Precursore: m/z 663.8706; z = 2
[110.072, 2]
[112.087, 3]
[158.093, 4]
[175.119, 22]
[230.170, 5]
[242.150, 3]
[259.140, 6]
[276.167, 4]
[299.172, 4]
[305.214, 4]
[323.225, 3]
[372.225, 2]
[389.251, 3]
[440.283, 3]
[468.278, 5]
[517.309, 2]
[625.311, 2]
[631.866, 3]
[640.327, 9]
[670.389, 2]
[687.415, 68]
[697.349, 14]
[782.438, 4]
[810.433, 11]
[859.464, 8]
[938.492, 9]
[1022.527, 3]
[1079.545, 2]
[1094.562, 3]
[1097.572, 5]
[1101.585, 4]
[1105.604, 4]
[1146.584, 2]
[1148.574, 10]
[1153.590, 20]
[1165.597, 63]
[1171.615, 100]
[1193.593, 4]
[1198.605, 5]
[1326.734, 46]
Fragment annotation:
y1 175.119
y2 276.167
y3 389.251
y4 517.309
y6 687.415
y8 859.464
b1 468.278
b3 640.327
b4 697.349
b5 810.433
b6 938.492
y1-NH3 158.093
y2-NH3 259.140
y3-NH3 372.225
y6-NH3 670.389
a1 440.283
a5 782.438
prec 1326.734
internal GIQ 299.172
imm(R-NH3) 112.087
cleaved tag 305.214
Sequence: [+304.2071]-YGDGIQLTR (0.99)
PTMs: a TMTpro tag on the N-terminus; Backbone bonds with an ion: 7 of 8; Source protein: Desmoplakin (DSP, P15924); Position in protein: 95-103; Residues the ladder does not order: G2-D3

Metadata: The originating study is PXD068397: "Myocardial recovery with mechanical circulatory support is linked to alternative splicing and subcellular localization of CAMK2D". The sample was prepared from Homo sapiens. The sample was digested using trypsin. Recorded on Q Exactive HF-X. Peaks come from MaxQuant's processed lists, in which most multiply charged fragments are given as 1+.